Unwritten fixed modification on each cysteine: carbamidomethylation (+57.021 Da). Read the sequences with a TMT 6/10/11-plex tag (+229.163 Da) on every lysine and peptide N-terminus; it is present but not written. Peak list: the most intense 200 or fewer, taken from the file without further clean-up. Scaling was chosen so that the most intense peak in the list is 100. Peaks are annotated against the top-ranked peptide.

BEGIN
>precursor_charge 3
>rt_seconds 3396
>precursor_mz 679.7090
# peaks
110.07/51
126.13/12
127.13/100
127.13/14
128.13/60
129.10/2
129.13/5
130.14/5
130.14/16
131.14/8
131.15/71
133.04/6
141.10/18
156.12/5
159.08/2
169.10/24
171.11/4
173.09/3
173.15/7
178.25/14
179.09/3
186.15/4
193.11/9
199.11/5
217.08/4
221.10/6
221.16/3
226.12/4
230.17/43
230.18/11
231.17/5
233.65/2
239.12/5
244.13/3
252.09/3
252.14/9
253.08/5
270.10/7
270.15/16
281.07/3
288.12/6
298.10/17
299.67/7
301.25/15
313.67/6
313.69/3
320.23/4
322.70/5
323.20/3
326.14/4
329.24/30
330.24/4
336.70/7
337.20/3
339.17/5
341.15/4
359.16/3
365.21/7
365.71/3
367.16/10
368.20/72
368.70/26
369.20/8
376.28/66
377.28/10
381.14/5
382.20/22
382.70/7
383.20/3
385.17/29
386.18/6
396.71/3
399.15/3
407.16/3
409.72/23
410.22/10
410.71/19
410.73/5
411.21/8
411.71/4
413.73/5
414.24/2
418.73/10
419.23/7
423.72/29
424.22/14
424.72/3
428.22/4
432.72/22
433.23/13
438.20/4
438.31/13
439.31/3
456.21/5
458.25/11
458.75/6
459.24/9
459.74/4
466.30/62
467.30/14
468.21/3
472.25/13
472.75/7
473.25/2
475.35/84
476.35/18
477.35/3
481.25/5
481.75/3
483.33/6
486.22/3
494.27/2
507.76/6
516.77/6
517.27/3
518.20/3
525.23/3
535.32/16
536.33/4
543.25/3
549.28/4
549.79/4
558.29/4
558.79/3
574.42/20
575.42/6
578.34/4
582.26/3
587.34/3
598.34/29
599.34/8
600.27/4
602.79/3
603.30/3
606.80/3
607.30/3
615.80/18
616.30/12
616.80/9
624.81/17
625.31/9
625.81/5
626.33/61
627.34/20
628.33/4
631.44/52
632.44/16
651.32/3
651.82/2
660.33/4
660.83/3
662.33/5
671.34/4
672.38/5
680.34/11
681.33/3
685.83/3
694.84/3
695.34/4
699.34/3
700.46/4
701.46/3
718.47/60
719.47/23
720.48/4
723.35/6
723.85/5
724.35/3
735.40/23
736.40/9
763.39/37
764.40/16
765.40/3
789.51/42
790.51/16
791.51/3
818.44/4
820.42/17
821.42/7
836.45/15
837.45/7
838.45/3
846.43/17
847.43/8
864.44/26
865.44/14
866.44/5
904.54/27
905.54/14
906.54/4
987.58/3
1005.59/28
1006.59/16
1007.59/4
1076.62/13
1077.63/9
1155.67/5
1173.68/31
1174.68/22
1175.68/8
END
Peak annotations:
110.07: immonium H
126.13: reporter ion
127.13: reporter ion
127.13: reporter ion
128.13: reporter ion
129.13: reporter ion
130.14: reporter ion
130.14: reporter ion
131.14: reporter ion
131.15: reporter ion
133.04: immonium C(cam)
141.10: internal PA-CO
159.08: internal AS
169.10: internal PA
171.11: internal TP-CO
173.09: internal AT
199.11: internal TP
217.08: internal TD
221.10: internal HT-H2O
226.12: internal SGV-H2O
230.17: cleaved tag
231.17: cleaved tag M+1
233.65: b2^2
239.12: internal HT
244.13: internal SGV
252.14: internal TPA-H2O
270.10: internal HC-CO
270.15: internal TPA
288.12: internal ATD
298.10: internal HC
301.25: a1
313.67: b3^2
329.24: b1
330.24: b1 M+1
359.16: internal ATDA
376.28: y1
377.28: y1 M+1
381.14: internal CHT-H2O
382.20: b4^2
382.70: b4^2 M+1
383.20: b4^2 M+2
385.17: internal PATD
386.18: internal PATD M+1
399.15: internal CHT
423.72: b5-H2O^2
424.22: b5-H2O^2 M+1
424.72: b5-H2O^2 M+2
432.72: b5^2
433.23: b5^2 M+1
438.31: a2
439.31: a2 M+1
456.21: internal PATDA
466.30: b2
467.30: b2 M+1
472.25: b6-H2O^2
472.75: b6-H2O^2 M+1
473.25: b6-H2O^2 M+2
475.35: y2
476.35: y2 M+1
477.35: y2 M+2
481.25: b6^2
481.75: b6^2 M+1
507.76: b7-H2O^2
516.77: b7^2
517.27: b7^2 M+1
543.25: internal PATDAS
558.29: b8-H2O^2
558.79: b8-H2O^2 M+1
574.42: y3
575.42: y3 M+1
578.34: y10-H2O^2
587.34: y10^2
598.34: a3
599.34: a3 M+1
615.80: b9-H2O^2
616.30: b9-H2O^2 M+1
616.80: b9-H2O^2 M+2
624.81: b9^2
625.31: b9^2 M+1
625.81: b9^2 M+2
626.33: b3
627.34: b3 M+1
631.44: y4
632.44: y4 M+1
651.32: b10-H2O^2
651.82: b10-H2O^2 M+1
660.33: b10^2
660.83: b10^2 M+1
694.84: b11-H2O^2
695.34: b11-H2O^2 M+1
700.46: y5-H2O
701.46: y5-H2O M+1
718.47: y5
719.47: y5 M+1
720.48: y5 M+2
723.35: b12-H2O^2
723.85: b12-H2O^2 M+1
724.35: b12-H2O^2 M+2
735.40: a4
736.40: a4 M+1
763.39: b4
764.40: b4 M+1
765.40: b4 M+2
789.51: y6
790.51: y6 M+1
791.51: y6 M+2
836.45: a5
837.45: a5 M+1
838.45: a5 M+2
846.43: b5-H2O
847.43: b5-H2O M+1
864.44: b5
865.44: b5 M+1
866.44: b5 M+2
904.54: y7
905.54: y7 M+1
906.54: y7 M+2
987.58: y8-H2O
1005.59: y8
1006.59: y8 M+1
1007.59: y8 M+2
1076.62: y9
1077.63: y9 M+1
1155.67: y10-H2O
1173.68: y10
1174.68: y10 M+1
1175.68: y10 M+2
Sequences that fit:
#1 VHCHTPATDASGVVK - near certain
PTMs: only the fixed ones; Monoisotopic mass: 2036.0879 Da; Error: +8.5 ppm; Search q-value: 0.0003; Protein: Sulfite reductase, dissimilatory-type beta subunit (Dhaf_0253, B8G0Q2); Measured neutral mass: 2036.105 Da; Cleavage: one end was not made by the enzyme; Residues the ladder does not order: none

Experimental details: The sample originates from Desulfitobacterium hafniense DCB-2. Conditions of this sample: strain: DCB-2; material: cells; extract: OFF-Gel peptide fraction; fraction: 09. Digested with trypsin. Instrument: Orbitrap Fusion Lumos (fragmentation by HCD).